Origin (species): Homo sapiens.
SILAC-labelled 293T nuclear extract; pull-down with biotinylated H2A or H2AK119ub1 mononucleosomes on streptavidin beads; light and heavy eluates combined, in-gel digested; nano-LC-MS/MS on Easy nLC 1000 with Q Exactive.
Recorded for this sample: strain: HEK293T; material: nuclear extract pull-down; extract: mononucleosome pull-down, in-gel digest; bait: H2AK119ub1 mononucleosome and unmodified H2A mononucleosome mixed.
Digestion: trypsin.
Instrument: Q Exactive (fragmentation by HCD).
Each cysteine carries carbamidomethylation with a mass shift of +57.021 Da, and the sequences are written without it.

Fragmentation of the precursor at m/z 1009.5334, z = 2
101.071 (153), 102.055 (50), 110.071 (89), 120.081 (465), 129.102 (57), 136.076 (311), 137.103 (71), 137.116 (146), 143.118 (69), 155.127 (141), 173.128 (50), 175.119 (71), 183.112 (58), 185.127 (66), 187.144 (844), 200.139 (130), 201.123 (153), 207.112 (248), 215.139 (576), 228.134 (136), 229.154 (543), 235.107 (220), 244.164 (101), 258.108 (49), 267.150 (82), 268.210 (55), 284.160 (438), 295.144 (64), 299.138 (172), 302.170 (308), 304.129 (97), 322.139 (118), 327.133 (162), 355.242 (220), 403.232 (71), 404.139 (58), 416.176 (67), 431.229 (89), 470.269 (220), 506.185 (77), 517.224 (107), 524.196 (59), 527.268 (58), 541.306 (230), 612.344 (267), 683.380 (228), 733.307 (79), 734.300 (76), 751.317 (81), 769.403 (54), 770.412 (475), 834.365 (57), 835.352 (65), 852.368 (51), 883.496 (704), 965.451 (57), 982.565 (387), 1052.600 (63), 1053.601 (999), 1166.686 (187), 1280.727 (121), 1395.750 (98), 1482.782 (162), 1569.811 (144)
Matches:
* TLSFSSDNIAVLSAAADSIK(+8.01) | 99%
Calculated monoisotopic mass: 2017.0459 Da
Precursor error: +3.1 ppm
Matched intensity: 77%
Cleavages seen: 18 of 19
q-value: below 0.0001
From protein: WD repeat-containing protein 3 (WDR3, Q9UNX4)
Residues whose order the peaks leave open: T1-L2
Ions assigned: 155.127 is y1 +K(+8.01) | 268.210 is y2 +I | 355.242 is y3 +S | 470.269 is y4 +D | 541.306 is y5 +A | 612.344 is y6 +A | 683.380 is y7 +A | 770.412 is y8 +S | 883.496 is y9 +L | 982.565 is y10 +V | 1053.601 is y11 +A | 1166.686 is y12 +I | 1280.727 is y13 +N | 1395.750 is y14 +D | 1482.782 is y15 +S | 1569.811 is y16 +S | 215.139 is b2 +TL | 302.170 is b3 +S | 852.368 is b8 | 965.451 is b9 +I | 137.116 is y1-H2O | 284.160 is b3-H2O | 431.229 is b4-H2O | 834.365 is b8-H2O | 835.352 is b8-NH3 | 187.144 is a2 | 173.128 is int(LS-CO) | 183.112 is int(LS-H2O) | 185.127 is int(IA) | 200.139 is int(NI-CO) | 201.123 is int(LS) | 207.112 is int(SF-CO) | 228.134 is int(NI) | 235.107 is int(SF) | 258.108 is int(AAD) | 304.129 is int(SFS-H2O) | 322.139 is int(SFS) | 404.139 is int(SSDN) | 120.081 is Imm-F